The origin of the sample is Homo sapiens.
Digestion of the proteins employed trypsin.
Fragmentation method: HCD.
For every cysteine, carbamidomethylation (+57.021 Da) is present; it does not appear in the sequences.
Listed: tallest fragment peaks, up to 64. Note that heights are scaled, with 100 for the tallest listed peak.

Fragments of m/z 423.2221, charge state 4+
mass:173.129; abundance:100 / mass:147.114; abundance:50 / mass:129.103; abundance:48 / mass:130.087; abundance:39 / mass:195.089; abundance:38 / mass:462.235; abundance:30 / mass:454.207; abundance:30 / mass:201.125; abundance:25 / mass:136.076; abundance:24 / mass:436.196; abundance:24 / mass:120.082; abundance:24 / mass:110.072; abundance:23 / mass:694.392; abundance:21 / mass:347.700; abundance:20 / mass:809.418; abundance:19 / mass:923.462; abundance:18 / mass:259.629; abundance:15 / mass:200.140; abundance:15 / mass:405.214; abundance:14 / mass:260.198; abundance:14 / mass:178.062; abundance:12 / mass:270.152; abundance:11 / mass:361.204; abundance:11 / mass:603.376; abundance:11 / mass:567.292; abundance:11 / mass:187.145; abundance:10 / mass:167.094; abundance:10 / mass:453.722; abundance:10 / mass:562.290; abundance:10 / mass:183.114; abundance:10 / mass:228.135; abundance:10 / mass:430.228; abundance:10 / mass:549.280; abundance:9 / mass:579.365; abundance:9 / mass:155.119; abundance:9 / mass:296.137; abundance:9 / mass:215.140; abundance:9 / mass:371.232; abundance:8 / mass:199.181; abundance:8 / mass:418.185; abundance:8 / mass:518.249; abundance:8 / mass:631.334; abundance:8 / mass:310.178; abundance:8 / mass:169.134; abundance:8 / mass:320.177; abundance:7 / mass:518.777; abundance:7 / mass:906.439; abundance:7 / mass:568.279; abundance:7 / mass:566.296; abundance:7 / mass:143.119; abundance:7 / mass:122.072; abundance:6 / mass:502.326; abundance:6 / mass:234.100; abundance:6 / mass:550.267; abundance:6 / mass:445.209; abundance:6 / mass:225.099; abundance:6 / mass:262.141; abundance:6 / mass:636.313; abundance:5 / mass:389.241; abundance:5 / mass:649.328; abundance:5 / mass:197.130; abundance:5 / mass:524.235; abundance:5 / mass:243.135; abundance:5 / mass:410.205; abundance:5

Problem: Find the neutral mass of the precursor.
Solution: 1688.859 Da, calculated as (m/z − 1.00728) × 4.

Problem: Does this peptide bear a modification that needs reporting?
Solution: Modified: yes (deamidation on N10).

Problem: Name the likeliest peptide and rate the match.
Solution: GHTTGLSLNN[Deamidated]DRLYK
Reliability: confident
Competing matches: -

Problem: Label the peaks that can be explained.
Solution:
110.072: immonium H
129.103: y1-H2O
130.087: y1-NH3
136.076: immonium Y
147.114: y1
167.094: a2
173.129: internal LS-CO
183.114: internal LS-H2O
195.089: b2
200.140: internal LN-CO
201.125: internal LS
228.135: internal LN
296.137: b3
310.178: y2
347.700: y5^2+
371.232: internal GLSL
405.214: y6^2+
436.196: b5-H2O
453.722: y7-NH3^2+
454.207: b5
462.235: y7^2+
518.777: y8^2+
549.280: b6-H2O
562.290: y9^2+
567.292: b6
579.365: y4
636.313: b7-H2O
694.392: y5
809.418: y6
906.439: y7-NH3
923.462: y7

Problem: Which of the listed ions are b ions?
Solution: b2, b3, b5 and b6.

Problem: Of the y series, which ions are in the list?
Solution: y1, y2, y4, y5, y6, y7, y8 and y9.